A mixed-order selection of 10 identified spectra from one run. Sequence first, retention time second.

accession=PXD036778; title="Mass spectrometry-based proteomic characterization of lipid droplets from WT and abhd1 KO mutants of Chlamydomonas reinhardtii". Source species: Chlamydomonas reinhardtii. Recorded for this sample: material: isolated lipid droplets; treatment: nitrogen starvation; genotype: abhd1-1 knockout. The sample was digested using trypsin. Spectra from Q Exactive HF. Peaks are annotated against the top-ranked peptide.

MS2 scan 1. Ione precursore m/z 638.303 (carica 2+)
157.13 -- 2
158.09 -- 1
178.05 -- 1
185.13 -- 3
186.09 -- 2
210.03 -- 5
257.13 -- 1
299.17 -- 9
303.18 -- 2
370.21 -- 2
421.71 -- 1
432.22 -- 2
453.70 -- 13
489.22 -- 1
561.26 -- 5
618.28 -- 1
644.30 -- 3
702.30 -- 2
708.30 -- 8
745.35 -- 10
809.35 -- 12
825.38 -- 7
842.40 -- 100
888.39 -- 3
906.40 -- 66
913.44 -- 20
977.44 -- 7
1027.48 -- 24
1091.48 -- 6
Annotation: 157.13 a2 | 158.09 y1-NH3 | 185.13 b2 | 186.09 internal-AN | 257.13 internal-ANA | 299.17 b3 | 303.18 y2 | 370.21 b4 | 421.71 y7-CH4SO 2+ | 432.22 y3 | 453.70 y7 2+ | 489.22 y8 2+ | 561.26 y4 | 644.30 y5-CH4SO | 708.30 y5 | 809.35 y6 | 842.40 y7-CH4SO | 888.39 y7-H2O | 906.40 y7 | 913.44 y8-CH4SO | 977.44 y8 | 1027.48 y9-CH4SO | 1091.48 y9
Best candidate: LANAPTM(ox)EEQR
Conf.: very high, 99%
RT (min): 23.4

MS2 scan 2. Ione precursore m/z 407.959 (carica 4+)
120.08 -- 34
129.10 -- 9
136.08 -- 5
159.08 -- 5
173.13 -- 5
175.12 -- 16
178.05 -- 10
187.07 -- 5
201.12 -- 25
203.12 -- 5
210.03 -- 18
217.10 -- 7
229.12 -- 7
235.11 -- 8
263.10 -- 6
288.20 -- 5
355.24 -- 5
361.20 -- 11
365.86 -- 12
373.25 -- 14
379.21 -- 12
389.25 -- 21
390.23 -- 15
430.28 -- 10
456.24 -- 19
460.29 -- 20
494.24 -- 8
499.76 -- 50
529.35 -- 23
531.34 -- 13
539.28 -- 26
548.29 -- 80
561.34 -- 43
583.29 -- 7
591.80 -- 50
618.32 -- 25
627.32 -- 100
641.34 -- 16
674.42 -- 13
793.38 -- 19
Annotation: 120.08 imm. F | 159.08 internal-AS | 173.13 internal-SL-CO | 175.12 y1 | 201.12 internal-SL | 229.12 internal-DI | 235.11 a2 | 263.10 b2 | 365.86 y9 3+ | 379.21 y6-NH3 2+ | 456.24 y7 2+ | 499.76 y8 2+ | 531.34 y4 | 539.28 y9-H2O 2+ | 548.29 y9 2+ | 583.29 y10-NH3 2+ | 591.80 y10 2+ | 618.32 y11-H2O 2+ | 627.32 y11 2+
Best candidate: FDIASPSHQDSLRR
Conf.: very high, 99%
RT (min): 42.3

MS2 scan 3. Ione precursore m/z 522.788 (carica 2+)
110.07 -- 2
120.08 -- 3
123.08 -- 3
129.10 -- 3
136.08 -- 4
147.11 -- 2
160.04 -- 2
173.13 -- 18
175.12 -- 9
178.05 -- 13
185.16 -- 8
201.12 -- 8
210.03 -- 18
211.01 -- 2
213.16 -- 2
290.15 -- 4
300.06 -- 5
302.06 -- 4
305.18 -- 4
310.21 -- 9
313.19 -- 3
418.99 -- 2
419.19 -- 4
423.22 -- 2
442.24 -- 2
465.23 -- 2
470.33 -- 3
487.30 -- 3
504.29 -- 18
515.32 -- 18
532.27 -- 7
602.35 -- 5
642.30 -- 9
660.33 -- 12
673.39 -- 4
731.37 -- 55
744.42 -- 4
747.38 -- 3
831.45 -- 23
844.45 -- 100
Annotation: 173.13 a2 | 175.12 y1 | 201.12 b2 | 290.15 y2 | 313.19 internal-LAQ | 419.19 y3 | 532.27 y4 | 660.33 y5 | 731.37 y6 | 844.45 y7
Best candidate: TVLAQLEDR
Conf.: very high, 99%
Probably co-isolated: VLSAASPLTGK, charge 2, m/z 522.31; its peaks: 147.11 y1 | 213.16 b2 | 305.18 y3 | 515.32 y5 | 602.35 y6 | 673.39 y7 | 831.45 y9
RT (min): 64.5

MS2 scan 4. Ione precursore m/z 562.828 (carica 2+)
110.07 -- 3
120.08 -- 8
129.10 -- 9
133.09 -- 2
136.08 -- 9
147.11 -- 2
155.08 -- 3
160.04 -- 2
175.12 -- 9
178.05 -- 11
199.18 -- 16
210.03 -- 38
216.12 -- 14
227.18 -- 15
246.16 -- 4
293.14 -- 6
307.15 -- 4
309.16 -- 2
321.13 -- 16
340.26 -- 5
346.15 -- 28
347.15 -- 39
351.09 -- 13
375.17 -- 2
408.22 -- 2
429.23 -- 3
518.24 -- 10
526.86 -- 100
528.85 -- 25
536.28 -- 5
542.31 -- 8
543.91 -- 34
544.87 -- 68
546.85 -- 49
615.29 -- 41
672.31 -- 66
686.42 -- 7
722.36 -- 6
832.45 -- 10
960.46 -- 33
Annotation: 129.10 y1-H2O | 147.11 y1 | 199.18 a2 | 227.18 b2 | 340.26 b3 | 518.24 y5 | 615.29 y6 | 672.31 y7
Best candidate: IILIGPPGC(cam)GK
Conf.: very high, 99%
RT (min): 77.8

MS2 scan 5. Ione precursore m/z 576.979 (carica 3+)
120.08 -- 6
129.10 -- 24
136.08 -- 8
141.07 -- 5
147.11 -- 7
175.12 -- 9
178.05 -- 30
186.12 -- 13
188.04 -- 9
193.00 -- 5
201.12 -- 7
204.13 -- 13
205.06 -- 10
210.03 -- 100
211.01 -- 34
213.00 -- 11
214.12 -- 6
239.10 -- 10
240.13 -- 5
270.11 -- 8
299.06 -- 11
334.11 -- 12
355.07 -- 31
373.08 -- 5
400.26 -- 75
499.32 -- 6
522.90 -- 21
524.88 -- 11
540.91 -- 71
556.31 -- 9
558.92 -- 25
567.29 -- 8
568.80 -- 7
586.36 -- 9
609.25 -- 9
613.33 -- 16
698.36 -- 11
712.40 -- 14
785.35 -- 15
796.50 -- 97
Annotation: 129.10 y1-H2O | 141.07 b2-CH4SO | 147.11 y1 | 186.12 y2-H2O | 204.13 y2 | 205.06 b2 | 270.11 b3-CH4SO | 334.11 b3 | 400.26 y4 | 499.32 y5 | 586.36 y6 | 796.50 y8
Best candidate: GM(ox)EVVDTGKPLSVPVGK
Conf.: very high, 99%
RT (min): 59.2

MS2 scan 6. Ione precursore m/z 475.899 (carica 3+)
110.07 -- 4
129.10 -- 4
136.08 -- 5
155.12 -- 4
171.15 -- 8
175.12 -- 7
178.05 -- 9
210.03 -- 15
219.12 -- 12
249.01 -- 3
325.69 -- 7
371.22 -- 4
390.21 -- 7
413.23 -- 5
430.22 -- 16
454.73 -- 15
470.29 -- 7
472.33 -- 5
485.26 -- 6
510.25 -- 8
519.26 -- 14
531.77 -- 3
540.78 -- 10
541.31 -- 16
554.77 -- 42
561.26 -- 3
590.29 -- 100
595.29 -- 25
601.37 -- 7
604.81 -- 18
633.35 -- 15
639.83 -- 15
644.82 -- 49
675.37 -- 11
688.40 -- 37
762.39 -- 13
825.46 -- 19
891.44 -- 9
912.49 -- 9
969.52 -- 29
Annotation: 136.08 imm. Y | 175.12 y1 | 219.12 a2 | 325.69 y5 2+ | 371.22 y3-NH3 | 390.21 y6 2+ | 454.73 y7 2+ | 470.29 y4-NH3 | 510.25 y8-H2O 2+ | 519.26 y8 2+ | 554.77 y9 2+ | 590.29 y10 2+ | 633.35 y5-NH3 | 639.83 y11 2+ | 762.39 y6-NH3 | 891.44 y7-NH3
Best candidate: M(ox)VAAEEEYVRGR
Conf.: very high, 99%
RT (min): 31.3

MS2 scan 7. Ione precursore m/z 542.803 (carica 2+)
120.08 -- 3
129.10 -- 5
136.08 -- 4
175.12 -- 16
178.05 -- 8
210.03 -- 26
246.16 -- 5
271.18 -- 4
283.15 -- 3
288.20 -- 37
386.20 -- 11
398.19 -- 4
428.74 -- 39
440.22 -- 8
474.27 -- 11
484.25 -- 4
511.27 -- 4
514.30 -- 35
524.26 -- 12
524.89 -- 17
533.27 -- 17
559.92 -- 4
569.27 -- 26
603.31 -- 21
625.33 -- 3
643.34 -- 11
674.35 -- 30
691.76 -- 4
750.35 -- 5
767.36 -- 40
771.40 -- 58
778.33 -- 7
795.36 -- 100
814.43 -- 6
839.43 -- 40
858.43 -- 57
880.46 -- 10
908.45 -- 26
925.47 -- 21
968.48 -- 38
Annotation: 175.12 y1 | 246.16 y2 | 386.20 y7 2+ | 474.27 y4 | 603.31 y5 | 674.35 y6 | 771.40 y7 | 858.43 y8
Best candidate: LLSPAEVEAR
Conf.: very high, 99%
RT (min): 54.2

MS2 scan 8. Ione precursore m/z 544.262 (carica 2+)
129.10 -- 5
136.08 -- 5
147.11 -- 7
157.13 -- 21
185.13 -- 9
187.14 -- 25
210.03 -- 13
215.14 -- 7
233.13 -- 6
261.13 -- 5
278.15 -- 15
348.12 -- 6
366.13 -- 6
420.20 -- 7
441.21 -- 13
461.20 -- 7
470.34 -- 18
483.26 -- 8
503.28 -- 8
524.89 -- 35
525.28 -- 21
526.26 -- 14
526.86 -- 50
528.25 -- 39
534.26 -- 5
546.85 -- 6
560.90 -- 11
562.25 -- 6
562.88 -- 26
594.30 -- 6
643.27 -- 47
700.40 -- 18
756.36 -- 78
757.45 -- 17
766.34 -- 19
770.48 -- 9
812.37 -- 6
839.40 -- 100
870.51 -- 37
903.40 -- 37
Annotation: 129.10 y1-H2O | 136.08 imm. Y | 147.11 y1 | 157.13 a2 | 185.13 b2 | 261.13 y2-NH3 | 278.15 y2 | 348.12 internal-DSY-H2O | 366.13 internal-DSY | 441.21 y3 | 528.25 y4 | 643.27 y5 | 756.36 y6 | 839.40 y7-CH4SO | 903.40 y7
Best candidate: ALM(ox)IDSYMK
Conf.: very high, 99%
RT (min): 73.3

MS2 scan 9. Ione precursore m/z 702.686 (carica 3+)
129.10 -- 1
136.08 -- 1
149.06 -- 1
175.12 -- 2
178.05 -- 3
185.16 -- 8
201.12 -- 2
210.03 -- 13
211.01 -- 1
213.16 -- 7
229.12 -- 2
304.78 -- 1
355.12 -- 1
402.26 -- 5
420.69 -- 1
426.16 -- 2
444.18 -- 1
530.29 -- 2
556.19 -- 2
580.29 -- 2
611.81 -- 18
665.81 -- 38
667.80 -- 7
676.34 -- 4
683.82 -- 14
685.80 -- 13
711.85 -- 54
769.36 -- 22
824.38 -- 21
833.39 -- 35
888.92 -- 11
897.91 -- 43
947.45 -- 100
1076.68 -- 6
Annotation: 136.08 imm. Y | 175.12 y1 | 185.16 a2 | 201.12 internal-SL | 213.16 b2 | 229.12 internal-VE | 402.26 y3 | 530.29 y10 2+ | 611.81 y11 2+ | 676.34 y12 2+ | 711.85 y13 2+ | 769.36 y14 2+ | 824.38 y15-H2O 2+ | 833.39 y15 2+ | 888.92 y16-H2O 2+ | 897.91 y16 2+ | 947.45 y17 2+
Best candidate: LVVEQDAEYEASLAADRAR
Conf.: very high, 99%
RT (min): 89.8

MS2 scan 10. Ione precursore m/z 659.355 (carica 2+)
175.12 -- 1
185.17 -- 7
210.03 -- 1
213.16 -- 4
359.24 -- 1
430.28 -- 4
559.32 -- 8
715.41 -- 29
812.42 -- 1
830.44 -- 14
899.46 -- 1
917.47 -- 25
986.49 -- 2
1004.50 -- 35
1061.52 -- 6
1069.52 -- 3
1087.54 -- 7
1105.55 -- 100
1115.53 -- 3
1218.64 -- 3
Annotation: 175.12 y1 | 185.17 a2 | 213.16 b2 | 359.24 y3 | 430.28 y4 | 559.32 y5 | 715.41 y7 | 812.42 y8-H2O | 830.44 y8 | 899.46 y9-H2O | 917.47 y9 | 986.49 y10-H2O | 1004.50 y10 | 1087.54 y11-H2O | 1105.55 y11 | 1218.64 y12
Best candidate: VITSSDGVEAAIR
Conf.: very high, 99%
RT (min): 57.2